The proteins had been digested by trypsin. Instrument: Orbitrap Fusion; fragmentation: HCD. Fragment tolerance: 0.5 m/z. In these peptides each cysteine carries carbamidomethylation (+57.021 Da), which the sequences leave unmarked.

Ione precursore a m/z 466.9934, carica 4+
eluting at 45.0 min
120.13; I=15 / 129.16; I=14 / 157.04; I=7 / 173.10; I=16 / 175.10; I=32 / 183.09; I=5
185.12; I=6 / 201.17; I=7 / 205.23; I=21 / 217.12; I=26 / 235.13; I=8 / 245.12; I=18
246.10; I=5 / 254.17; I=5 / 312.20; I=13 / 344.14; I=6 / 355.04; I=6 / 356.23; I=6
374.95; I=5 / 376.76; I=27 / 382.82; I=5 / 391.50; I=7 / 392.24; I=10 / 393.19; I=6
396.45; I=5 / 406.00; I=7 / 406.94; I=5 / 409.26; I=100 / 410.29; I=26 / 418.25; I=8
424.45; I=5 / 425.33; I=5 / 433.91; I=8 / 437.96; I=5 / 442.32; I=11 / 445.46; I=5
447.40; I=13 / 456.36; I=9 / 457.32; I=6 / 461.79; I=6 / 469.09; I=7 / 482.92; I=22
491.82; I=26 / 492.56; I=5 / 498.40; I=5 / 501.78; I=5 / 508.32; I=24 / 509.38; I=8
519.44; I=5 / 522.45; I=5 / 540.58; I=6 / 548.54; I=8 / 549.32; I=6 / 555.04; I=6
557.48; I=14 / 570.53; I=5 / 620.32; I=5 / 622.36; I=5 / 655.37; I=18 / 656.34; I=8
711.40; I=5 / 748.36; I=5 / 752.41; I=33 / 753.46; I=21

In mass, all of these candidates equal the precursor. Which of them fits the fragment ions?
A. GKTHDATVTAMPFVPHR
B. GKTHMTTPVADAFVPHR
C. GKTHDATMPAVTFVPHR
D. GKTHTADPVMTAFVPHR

Option: A; peptide: GKTHDATVTAMPFVPHR. The number of matched b and y ions is 18 for A, 14 for B, 12 for C and 14 for D.

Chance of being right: 99%
Matched peaks: {"120.13": "Imm-F", "175.10": "y1", "205.23": "y3^2", "312.20": "y2", "376.76": "y6^2", "392.24": "y3-17", "409.26": "y3", "410.29": "y3 13C", "442.32": "y7^2", "456.36": "b9^2", "482.92": "b10-18^2", "491.82": "b10^2", "508.32": "y4", "509.38": "y4 13C", "557.48": "b11^2", "655.37": "y5", "656.34": "y5 13C", "711.40": "b7", "752.41": "y6", "753.46": "y6 13C"}